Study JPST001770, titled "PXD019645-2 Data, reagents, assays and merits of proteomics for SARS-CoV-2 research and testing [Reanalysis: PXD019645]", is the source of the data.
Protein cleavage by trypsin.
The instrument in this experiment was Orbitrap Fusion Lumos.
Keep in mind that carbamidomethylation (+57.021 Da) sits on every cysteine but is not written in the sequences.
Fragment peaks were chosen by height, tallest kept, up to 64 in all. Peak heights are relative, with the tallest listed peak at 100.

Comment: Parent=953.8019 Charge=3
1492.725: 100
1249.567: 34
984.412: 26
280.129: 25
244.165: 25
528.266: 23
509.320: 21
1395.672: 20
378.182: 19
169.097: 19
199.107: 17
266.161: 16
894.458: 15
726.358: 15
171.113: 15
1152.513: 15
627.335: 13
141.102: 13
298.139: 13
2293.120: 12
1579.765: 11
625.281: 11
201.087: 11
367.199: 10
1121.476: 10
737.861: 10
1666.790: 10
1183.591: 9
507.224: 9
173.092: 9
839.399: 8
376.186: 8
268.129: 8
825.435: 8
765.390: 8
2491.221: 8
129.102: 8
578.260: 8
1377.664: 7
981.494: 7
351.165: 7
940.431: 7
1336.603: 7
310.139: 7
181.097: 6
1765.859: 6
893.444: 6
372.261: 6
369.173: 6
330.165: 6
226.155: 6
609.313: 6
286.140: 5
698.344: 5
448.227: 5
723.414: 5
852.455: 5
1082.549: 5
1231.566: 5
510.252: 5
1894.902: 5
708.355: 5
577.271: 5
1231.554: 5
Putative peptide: EAPAPTPTSLEVSSPPDTTEEVDHKPK
Assignment confidence: firm, 99%
Mods: none; Formula: C123H195N31O47; Precursor mass error: +0.6 ppm; Explained intensity: 68%; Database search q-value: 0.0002; Residues whose order the peaks leave open: E1-A2, P5-T6, P7-L10, P16-D17, V22-D23, P26-K27
Ions assigned:
y2 244.165
y3 372.261
y4 509.320
y6 723.414
y7 852.455
y8 981.494
y9 1082.549
y10 1183.591
y12 1395.672
y12++ 698.344
y13 1492.725
y14 1579.765
y15 1666.790
y16 1765.859
y17 1894.902
y21 2293.120
y23 2491.221
b2 201.087
b3 298.139
b4 369.173
y1-H2O 129.102
y2-H2O 226.155
y12-H2O 1377.664
y13-H2O++ 737.861
b3-H2O 280.129
b4-H2O 351.165
a2 173.092
internal AP-CO 141.102
internal AP 169.097
internal PT-CO 171.113
internal PT-H2O 181.097
internal PT 199.107
internal HK 266.161
internal PTS-H2O 268.129
internal PTS 286.140
internal PPD 310.139
internal SLE 330.165
internal PAPT 367.199
internal PTSLE 528.266
internal PTSLEV 627.335